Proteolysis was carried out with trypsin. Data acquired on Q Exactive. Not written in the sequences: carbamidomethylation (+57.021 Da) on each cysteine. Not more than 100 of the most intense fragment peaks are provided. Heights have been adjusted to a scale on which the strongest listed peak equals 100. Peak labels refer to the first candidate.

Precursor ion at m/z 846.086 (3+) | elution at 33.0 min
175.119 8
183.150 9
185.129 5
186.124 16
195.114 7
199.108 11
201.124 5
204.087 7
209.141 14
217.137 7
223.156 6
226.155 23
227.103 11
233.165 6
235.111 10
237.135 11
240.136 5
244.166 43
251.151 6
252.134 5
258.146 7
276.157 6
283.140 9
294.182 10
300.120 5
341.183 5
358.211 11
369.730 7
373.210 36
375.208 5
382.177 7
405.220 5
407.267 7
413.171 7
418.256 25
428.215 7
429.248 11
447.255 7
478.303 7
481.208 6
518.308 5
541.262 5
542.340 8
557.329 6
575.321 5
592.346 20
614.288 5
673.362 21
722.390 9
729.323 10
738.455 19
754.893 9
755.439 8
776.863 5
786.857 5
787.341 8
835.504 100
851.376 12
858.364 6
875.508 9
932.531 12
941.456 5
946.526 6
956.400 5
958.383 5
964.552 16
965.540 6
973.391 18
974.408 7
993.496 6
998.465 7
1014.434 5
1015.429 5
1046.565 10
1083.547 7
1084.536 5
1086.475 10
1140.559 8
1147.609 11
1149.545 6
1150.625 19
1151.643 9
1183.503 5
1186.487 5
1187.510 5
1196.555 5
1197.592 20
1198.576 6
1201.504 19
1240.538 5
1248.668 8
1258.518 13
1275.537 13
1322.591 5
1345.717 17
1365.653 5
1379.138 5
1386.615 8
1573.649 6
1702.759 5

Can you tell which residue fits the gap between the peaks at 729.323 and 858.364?
The difference is 129.041, which corresponds to glutamate (E), residue mass 129.043.

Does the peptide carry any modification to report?
Modifications to report: none.

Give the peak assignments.
  835.504 y8+
  244.166 y2+
  418.256 y8++
  226.155 b2+
  592.346 int. PPVIAN
  1201.504 b10+
  1150.625 y10+
  738.455 y7+
  973.391 b8+
  964.552 y9+
  186.124 int. GK
  1258.518 b11+
  851.376 b14++
  358.211 y3+
  429.248 y4+
  227.103 int. EP
  199.108 int. EP-CO
  294.182 int. PPV
  1086.475 b9+
  729.323 b6+
  283.140 int. ANP
  1386.615 b12+
  428.215 b4+
  407.267 int. PPVI
  478.303 int. PPVIA
  369.730 y7++
  195.114 int. PP
  858.364 b7+
  341.183 y3-NH3+
  614.288 b5+
  300.120 int. PSD
  1183.503 b10-H2O+
  786.857 b13++

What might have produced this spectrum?
KPSDWDEDLDGKWEPPVIANPK
Chance of being right: 0.99
Runners-up: none
Likely co-fragmented peptide: IAYPTTNGPFAIGSGVK/2 at m/z 846.95, with b2+ 185.129, y5+ 447.255, y11+ 1046.565, y12+ 1147.609, y13+ 1248.668, y14+ 1345.717